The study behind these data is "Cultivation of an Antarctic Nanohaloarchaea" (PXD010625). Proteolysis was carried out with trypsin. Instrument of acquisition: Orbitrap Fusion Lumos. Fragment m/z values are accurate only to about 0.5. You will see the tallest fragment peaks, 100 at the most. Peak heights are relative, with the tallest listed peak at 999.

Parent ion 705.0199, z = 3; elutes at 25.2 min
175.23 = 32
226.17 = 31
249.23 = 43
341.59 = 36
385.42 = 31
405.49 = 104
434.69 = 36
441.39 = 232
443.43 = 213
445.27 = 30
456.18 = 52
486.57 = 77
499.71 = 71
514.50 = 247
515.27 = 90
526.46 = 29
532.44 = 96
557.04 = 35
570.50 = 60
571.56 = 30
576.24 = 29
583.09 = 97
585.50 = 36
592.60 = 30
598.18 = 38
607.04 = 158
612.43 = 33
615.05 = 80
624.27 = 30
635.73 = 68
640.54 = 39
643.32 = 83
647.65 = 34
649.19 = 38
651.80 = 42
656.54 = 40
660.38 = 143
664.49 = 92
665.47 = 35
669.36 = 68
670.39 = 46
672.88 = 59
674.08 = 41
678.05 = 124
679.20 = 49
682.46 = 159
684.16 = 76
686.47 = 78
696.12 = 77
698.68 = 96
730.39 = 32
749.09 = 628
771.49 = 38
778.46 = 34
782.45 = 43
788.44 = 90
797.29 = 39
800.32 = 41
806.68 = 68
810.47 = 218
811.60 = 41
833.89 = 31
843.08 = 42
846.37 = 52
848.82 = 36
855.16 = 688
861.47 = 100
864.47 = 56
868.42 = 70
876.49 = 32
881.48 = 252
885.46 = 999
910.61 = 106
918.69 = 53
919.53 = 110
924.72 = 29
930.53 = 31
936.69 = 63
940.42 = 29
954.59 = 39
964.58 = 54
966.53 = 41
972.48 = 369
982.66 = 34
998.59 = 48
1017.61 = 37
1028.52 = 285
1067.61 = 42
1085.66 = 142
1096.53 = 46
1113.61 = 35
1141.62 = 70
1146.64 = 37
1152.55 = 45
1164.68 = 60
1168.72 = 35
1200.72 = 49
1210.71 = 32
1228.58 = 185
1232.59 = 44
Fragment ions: 175.23 is y1, 441.39 is b8++, 443.43 is y8++, 445.27 is y4, 532.44 is y5, 615.05 is b11++, 643.32 is y6-NH3 or y12-H2O++, 660.38 is y6, 682.46 is b6, 788.44 is y7, 810.47 is b7, 811.60 is b7 isotope, 861.47 is b16-H2O++, 864.47 is b8-NH3, 868.42 is y8-NH3, 881.48 is b8, 885.46 is y8, 972.48 is y9, 1028.52 is b9, 1085.66 is y10, 1141.62 is b10, 1228.58 is b11, 1232.59 is y11
Leading candidate: RLDEPAQAM(ox)LSPQQSAQAR
Estimated confidence: firm, 99%
Other possibilities: none
Elemental formula: C86H145N29O31S
Error: -0.2 ppm
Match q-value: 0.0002